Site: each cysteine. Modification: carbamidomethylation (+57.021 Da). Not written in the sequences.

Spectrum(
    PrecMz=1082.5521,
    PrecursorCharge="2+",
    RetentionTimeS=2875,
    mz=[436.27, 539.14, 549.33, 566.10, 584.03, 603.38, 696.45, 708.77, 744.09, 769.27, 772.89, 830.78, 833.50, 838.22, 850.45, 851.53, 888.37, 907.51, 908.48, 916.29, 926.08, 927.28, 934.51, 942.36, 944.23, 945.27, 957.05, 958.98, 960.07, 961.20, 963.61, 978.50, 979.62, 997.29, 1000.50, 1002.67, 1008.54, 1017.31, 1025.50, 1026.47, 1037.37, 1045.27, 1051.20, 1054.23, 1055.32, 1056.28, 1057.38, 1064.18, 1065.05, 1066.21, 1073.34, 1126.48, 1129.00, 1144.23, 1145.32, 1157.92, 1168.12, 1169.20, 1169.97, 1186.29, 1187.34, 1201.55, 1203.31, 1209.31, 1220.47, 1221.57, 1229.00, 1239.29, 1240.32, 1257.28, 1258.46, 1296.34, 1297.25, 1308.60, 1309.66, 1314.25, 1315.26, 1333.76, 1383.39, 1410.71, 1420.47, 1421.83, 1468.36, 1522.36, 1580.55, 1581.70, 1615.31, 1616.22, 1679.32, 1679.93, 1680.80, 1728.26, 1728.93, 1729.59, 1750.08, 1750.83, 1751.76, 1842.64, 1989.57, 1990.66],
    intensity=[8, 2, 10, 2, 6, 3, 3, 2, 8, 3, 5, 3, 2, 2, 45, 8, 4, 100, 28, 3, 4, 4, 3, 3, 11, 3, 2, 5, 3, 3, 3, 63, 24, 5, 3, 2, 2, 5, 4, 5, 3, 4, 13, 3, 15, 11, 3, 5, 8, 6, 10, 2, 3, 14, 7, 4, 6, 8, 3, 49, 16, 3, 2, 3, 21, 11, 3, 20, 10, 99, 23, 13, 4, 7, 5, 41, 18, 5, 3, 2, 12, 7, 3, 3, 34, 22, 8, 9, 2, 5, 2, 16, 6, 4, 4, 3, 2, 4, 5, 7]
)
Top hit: IGQDAVCSLEIAGPGFINFR (confident)
Chemical formula: C96H150N26O29S | Calculated mass: 2163.0783 Da | Precursor mass error: +5.3 ppm | Cleavages seen: 11 of 19 | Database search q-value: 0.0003 | Protein's organism: Akkermansia muciniphila | Order taken from the database: I1-G2, Q3-D4, A5-V6, S8-L9, E10-I11, P14-G15, I17-N18, F19-R20
Peak annotations: 549.33 y4 | 850.45 y7 | 907.51 y8 | 978.50 y9 | 1220.47 y11 | 1420.47 y13 | 1580.55 y14 | 1750.83 y16 | 997.29 y18^2 | 584.03 b6 | 744.09 b7 | 944.23 b9 | 1186.29 b11 | 1257.28 b12 | 1314.25 b13 | 1468.36 b15 | 1842.64 b18 | 566.10 b6-H2O | 1055.32 b10-H2O | 1169.20 b11-NH3 | 1239.29 b12-H2O | 1296.34 b13-H2O | 916.29 a9 | 1045.27 a10 | 851.53 y7 iso1 | 908.48 y8 iso1 | 945.27 b9 iso1 | 979.62 y9 iso1 | 1187.34 b11 iso1 | 1221.57 y11 iso1 | 1240.32 b12-H2O iso1 | 1258.46 b12 iso1 | 1297.25 b13-H2O iso1 | 1315.26 b13 iso1 | 1581.70 y14 iso1 | 1751.76 y16 iso1

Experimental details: The specimen is from Akkermansia muciniphila ATCC BAA-835. The sample: strain: Muc T (ATCC BAA-835); material: cells; genotype: wild type; medium: basal medium with 0.5% purified mucin; time: 15 h. The proteins had been digested by trypsin. MS2 spectra: CID, acquired on LTQ Orbitrap. Fragment masses are of low resolution, good to about 0.5 m/z.